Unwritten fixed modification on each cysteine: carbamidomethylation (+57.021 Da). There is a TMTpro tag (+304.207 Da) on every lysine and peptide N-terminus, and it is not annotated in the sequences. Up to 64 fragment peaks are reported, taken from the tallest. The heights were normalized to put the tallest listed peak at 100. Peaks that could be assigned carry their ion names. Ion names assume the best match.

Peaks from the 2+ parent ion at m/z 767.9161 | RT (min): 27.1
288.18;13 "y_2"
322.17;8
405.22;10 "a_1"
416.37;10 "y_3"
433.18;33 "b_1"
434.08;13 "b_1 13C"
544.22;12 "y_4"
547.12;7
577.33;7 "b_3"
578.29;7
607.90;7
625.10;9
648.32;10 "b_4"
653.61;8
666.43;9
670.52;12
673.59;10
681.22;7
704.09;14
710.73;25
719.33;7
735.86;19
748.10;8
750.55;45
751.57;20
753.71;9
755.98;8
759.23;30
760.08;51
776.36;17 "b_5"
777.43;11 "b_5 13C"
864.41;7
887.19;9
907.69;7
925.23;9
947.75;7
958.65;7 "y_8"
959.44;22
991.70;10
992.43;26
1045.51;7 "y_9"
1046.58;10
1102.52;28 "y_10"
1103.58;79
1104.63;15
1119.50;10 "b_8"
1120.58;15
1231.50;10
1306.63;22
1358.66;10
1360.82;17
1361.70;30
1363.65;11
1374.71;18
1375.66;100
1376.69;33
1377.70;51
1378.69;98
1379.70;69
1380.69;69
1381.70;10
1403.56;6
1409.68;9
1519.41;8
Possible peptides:
- QGSAQSQQQIR: 0.90
Mods: only the fixed ones
Chemical formula: C56[13C]7H108N20[15N]2O22
Calculated mass: 1533.8184 Da
Bond coverage: 8 of 10
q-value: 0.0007
Source protein: Kinesin-like protein KIF7 (KIF7, Q2M1P5)
Precursor neutral mass: 1533.818 Da
Order not fixed by the main ion series: S6-Q7, I10-R11

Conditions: The sample was prepared from Homo sapiens. The sample: strain: HEK293; material: streptavidin pulldown of cell lysate; extract: biotinylated proteins (BASU proximity labelling, streptavidin enrichment); mixed conditions: ZIKV sfRNA-BoxB or control RNA motif, Zika virus or mock infection. The sample was digested using trypsin. Acquisition details: instrument Q Exactive HF, fragmentation CID. Fragment tolerance: 0.5 m/z.